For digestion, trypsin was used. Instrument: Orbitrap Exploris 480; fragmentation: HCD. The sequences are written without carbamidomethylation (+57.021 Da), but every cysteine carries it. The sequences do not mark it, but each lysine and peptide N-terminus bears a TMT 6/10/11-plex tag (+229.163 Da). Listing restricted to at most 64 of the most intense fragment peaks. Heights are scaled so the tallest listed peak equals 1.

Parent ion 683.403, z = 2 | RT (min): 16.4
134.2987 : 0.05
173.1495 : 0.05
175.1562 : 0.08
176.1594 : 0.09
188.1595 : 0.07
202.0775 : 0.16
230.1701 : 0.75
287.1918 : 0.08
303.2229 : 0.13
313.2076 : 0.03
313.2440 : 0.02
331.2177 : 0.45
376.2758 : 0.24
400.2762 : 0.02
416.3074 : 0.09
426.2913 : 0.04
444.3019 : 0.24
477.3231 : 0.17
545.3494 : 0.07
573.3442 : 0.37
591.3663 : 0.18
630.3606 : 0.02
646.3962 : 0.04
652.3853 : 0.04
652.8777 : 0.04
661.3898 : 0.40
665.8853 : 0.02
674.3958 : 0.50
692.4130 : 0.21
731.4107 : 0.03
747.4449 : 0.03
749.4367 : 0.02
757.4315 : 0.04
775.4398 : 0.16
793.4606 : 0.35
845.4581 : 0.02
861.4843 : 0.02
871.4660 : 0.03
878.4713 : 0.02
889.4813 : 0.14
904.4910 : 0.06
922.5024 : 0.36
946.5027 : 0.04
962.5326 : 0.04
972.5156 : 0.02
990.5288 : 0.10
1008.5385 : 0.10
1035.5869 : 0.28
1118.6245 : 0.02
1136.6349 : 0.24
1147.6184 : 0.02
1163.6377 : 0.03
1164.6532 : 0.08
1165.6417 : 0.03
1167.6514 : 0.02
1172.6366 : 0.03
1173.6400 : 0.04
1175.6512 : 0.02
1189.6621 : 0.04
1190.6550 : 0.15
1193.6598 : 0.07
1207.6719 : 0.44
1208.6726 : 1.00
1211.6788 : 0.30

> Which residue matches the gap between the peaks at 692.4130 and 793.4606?
Peak-to-peak difference 101.0476; matches threonine (T), residue mass 101.0477.

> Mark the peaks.
y(1)+ +K at 376.2758; y(2)+ +T at 477.3231; y(3)+ +N at 591.3663; y(4)+ +T at 692.4130; y(5)+ +T at 793.4606; y(6)+ +E at 922.5024; y(7)+ +I at 1035.5869; b(1)+ +T at 331.2177; b(2)+ +I at 444.3019; b(3)+ +E at 573.3442; b(4)+ +T at 674.3958; b(5)+ +T at 775.4398; b(6)+ +N at 889.4813; b(7)+ +T at 990.5288; y(6)-H2O+ at 904.4910; b(2)-H2O+ at 426.2913; b(5)-H2O+ at 757.4315; b(6)-H2O+ at 871.4660; b(7)-H2O+ at 972.5156; a(1)+ at 303.2229; a(2)+ at 416.3074; a(3)+ at 545.3494; a(4)+ at 646.3962; a(5)+ at 747.4449; a(6)+ at 861.4843; a(7)+ at 962.5326; cleaved tag at 230.1701

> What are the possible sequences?
TIETTNTK 0.99

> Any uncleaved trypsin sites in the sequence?
No missed cleavages.